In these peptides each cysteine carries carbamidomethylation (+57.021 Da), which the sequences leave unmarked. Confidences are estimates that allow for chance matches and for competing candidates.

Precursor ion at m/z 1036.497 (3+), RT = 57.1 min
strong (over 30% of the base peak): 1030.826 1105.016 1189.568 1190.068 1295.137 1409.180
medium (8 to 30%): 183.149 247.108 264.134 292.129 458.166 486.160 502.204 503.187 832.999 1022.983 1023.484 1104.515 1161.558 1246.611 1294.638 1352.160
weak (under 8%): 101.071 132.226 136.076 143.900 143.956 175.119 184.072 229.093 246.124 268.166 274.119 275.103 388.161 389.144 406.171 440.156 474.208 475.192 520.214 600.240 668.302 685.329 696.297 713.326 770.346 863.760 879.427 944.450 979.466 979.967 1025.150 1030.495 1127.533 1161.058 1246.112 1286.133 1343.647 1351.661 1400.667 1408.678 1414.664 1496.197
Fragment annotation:
| m/z | ion |
|---|---|
| 175.119 | y1 |
| 1127.533 | y9 |
| 879.427 | y14(2+) |
| 979.466 | y16(2+) |
| 1022.983 | y17(2+) |
| 1104.515 | y18(2+) |
| 1161.058 | y19(2+) |
| 1189.568 | y20(2+) |
| 1246.112 | y21(2+) |
| 1294.638 | y22(2+) |
| 1351.661 | y23(2+) |
| 1408.678 | y24(2+) |
| 292.129 | b2 |
| 406.171 | b3 |
| 520.214 | b4 |
| 1286.133 | y22-NH3(2+) |
| 274.119 | b2-H2O |
| 275.103 | b2-NH3 |
| 388.161 | b3-H2O |
| 389.144 | b3-NH3 |
| 502.204 | b4-H2O |
| 503.187 | b4-NH3 |
| 600.240 | b5-NH3 |
| 713.326 | b6-NH3 |
| 770.346 | b7-NH3 |
| 101.071 | a1 |
| 264.134 | a2 |
| 1030.495 | p-H2O(3+) |
| 1030.826 | p-NH3(3+) |
| 268.166 | PIG internal |
| 136.076 | immonium Y |
| 979.967 | y16(2+) M+1 |
| 1023.484 | y17(2+) M+1 |
| 1105.016 | y18(2+) M+1 |
| 1190.068 | y20(2+) M+1 |
Peptide candidates: {"QYNNPIGLYSAETLREMAQMYQMSLR": "high"}
PTMs: none
Intensity explained: 57%
Cleavages seen: 12 of 25
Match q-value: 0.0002
Protein's organism: Homo sapiens
Measured neutral mass: 3106.469 Da
Order taken from the database: Q1-Y2, A11-E12, T13-M17, A18-L25

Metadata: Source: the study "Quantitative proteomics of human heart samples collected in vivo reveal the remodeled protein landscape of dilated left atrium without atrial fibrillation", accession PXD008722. Sample from Homo sapiens. Experimental condition: material: right atrium biopsy; clinical group: mitral valve regurgitation; fraction: 6. Proteolytic enzyme: trypsin. Mass spectrometer Q Exactive, fragmentation HCD.